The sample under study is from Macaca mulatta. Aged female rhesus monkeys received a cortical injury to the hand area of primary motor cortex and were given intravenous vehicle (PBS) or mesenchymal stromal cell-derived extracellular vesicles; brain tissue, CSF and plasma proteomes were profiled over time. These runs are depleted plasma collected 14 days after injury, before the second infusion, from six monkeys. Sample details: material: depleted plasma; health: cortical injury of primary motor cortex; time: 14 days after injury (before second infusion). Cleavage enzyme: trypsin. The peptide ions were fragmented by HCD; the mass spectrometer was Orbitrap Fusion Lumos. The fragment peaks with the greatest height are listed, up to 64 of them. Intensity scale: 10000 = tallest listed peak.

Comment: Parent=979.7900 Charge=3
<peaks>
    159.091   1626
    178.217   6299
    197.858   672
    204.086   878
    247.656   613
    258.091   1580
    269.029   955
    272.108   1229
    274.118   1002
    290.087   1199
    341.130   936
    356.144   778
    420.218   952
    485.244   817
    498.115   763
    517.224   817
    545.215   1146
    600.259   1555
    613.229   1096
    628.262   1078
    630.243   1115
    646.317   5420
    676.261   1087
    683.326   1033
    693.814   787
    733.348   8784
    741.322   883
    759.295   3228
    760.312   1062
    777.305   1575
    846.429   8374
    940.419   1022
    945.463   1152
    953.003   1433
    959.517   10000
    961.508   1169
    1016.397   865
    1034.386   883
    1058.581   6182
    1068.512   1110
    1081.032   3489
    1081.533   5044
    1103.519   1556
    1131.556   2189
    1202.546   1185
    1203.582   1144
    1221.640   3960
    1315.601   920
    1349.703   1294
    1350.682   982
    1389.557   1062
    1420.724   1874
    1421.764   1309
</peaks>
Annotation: imm W = 159.091 | int. PC[+57.0215] = 258.091 | b2 = 272.108 | int. SW = 274.118 | b3-H2O = 341.130 | int. PEE = 356.144 | y4 = 420.218 | a4 = 517.224 | b4 = 545.215 | int. PC[+57.0215]PEE = 613.229 | y6 = 646.317 | b5 = 676.261 | y7 = 733.348 | int. PC[+57.0215]PEEK = 741.322 | b6-H2O = 759.295 | b6 = 777.305 | y8 = 846.429 | y9 = 959.517 | b8 = 1034.386 | y10 = 1058.581 | y19²⁺ = 1081.032 | y19²⁺ M+1 = 1081.533 | y20²⁺ = 1131.556 | y11 = 1221.640 | y12 = 1349.703 | y13 = 1420.724
Shortlist:
* C[+39.9949]KSWMTPC[+57.0215]PEEKAQYVLISPEASSR [0.75]
Neutral mass: 2936.348 Da